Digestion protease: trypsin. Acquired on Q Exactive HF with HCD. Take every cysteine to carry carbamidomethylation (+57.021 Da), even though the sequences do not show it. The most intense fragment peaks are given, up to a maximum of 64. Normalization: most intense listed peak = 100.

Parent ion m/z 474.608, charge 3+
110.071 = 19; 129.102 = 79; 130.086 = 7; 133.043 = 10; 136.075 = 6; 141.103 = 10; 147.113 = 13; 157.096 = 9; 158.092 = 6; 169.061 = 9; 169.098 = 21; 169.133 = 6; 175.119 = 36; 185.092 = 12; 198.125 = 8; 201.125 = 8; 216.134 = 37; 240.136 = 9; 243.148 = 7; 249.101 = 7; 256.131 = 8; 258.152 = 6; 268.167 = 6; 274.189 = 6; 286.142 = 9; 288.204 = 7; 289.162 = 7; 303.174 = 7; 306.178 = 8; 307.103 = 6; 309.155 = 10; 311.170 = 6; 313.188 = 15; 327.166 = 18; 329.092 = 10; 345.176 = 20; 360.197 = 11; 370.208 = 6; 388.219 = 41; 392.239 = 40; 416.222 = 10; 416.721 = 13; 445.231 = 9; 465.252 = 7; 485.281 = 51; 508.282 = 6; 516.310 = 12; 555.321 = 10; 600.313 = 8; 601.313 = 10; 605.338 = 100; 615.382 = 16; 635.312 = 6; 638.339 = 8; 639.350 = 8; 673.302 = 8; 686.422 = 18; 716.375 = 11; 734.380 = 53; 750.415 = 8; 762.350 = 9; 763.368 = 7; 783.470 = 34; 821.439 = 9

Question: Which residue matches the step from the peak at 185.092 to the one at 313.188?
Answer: The match is lysine (K): gap 128.096, residue mass 128.095.

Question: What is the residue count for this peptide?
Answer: Peptide length = 15 residues.

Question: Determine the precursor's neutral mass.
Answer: Using (m/z − 1.00728) × 3, the mass is 1420.802 Da.

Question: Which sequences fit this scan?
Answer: PSKPASAPAVKPGSK
Estimated confidence: confident, 99%

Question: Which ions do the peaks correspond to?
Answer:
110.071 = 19 [?]; 129.102 = 79 [y1-H2O]; 130.086 = 7 [y1-NH3]; 133.043 = 10 [?]; 136.075 = 6 [?]; 141.103 = 10 [?]; 147.113 = 13 [y1]; 157.096 = 9 [b3(2+)]; 158.092 = 6 [?]; 169.061 = 9 [?]; 169.098 = 21 [?]; 169.133 = 6 [?]; 175.119 = 36 [?]; 185.092 = 12 [b2]; 198.125 = 8 [?]; 201.125 = 8 [?]; 216.134 = 37 [y2-H2O]; 240.136 = 9 [int(APA)]; 243.148 = 7 [?]; 249.101 = 7 [?]; 256.131 = 8 [int(PAS)]; 258.152 = 6 [?]; 268.167 = 6 [int(PAV)]; 274.189 = 6 [?]; 286.142 = 9 [?]; 288.204 = 7 [?]; 289.162 = 7 [?]; 303.174 = 7 [?]; 306.178 = 8 [?]; 307.103 = 6 [?]; 309.155 = 10 [?]; 311.170 = 6 [b7-H2O(2+)]; 313.188 = 15 [b3]; 327.166 = 18 [int(PASA)]; 329.092 = 10 [?]; 345.176 = 20 [?]; 360.197 = 11 [?]; 370.208 = 6 [y4-H2O]; 388.219 = 41 [y4]; 392.239 = 40 [y8(2+)]; 416.222 = 10 [?]; 416.721 = 13 [?]; 445.231 = 9 [?]; 465.252 = 7 [?]; 485.281 = 51 [?]; 508.282 = 6 [?]; 516.310 = 12 [y5]; 555.321 = 10 [y12(2+)]; 600.313 = 8 [?]; 601.313 = 10 [?]; 605.338 = 100 [?]; 615.382 = 16 [y6]; 635.312 = 6 [?]; 638.339 = 8 [?]; 639.350 = 8 [b7]; 673.302 = 8 [?]; 686.422 = 18 [y7]; 716.375 = 11 [?]; 734.380 = 53 [?]; 750.415 = 8 [?]; 762.350 = 9 [?]; 763.368 = 7 [?]; 783.470 = 34 [y8]; 821.439 = 9 [?]

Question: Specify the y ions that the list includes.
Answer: y1, y4, y5, y6, y7, y8 and y12.

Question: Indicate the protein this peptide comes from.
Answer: Microtubule-associated protein 4 (MAP4, P36225), residues 735 to 749.

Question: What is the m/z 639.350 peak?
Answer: The identity of the m/z 639.350 peak is b7: the first 7 residues (PSKPASA), charge 1+.

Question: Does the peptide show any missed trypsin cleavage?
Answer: No missed sites.